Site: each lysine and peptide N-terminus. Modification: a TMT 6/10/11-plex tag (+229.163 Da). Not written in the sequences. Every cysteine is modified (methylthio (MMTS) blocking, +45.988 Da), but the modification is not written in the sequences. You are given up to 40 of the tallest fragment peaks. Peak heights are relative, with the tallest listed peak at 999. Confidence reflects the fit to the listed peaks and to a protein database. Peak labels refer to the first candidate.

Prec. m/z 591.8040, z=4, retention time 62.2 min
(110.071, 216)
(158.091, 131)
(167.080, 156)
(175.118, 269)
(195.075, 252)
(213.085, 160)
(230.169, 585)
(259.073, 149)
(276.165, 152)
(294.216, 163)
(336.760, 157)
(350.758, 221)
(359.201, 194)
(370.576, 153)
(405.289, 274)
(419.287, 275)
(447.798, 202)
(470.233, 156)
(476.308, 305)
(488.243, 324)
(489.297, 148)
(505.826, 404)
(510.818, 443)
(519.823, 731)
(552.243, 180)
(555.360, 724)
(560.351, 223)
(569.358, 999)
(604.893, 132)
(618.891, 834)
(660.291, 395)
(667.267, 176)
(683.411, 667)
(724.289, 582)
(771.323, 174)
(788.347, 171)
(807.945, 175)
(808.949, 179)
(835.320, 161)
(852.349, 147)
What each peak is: y1 (175.118), y2 (276.165), y4 (552.243), y5 (667.267), y6 (724.289), y7 (852.349), b1^2 (294.216), b2^2 (350.758), b3^2 (419.287), b4^2 (447.798), b5^2 (476.308), b6^2 (519.823), b7^2 (569.358), b8^2 (618.891), b9^2 (683.411), y1-NH3 (158.091), y3-CH4SO (359.201), y4-CH4SO (488.243), y6-CH4SO (660.291), y7-CH4SO (788.347), y7-NH3 (835.320), b6-H2O^2 (510.818), b7-H2O^2 (560.351), H immonium (110.071), whole tag (230.169)
Top candidate: KIHGGSVVEM[Oxidation]QGDEM[Oxidation]TR, 99%
Chemical formula: C92[13C]8H168N26[15N]2O33S2
Monoisotopic mass: 2363.1979 Da
Precursor mass error: -4.7 ppm
Matched intensity: 72%
Bond coverage: 15 of 16
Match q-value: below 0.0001
From protein: Isocitrate dehydrogenase [NADP] cytoplasmic (Idh1, P41562)
Location: 4-20
Measured neutral mass: 2363.187 Da
Order not fixed by the main ion series: E14-M15

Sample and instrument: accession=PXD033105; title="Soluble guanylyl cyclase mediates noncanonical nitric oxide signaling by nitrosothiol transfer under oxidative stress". Species in the dataset: Mus musculus and Rattus norvegicus. Enzyme used for proteolysis: trypsin. Instrument for these spectra: Q Exactive HF.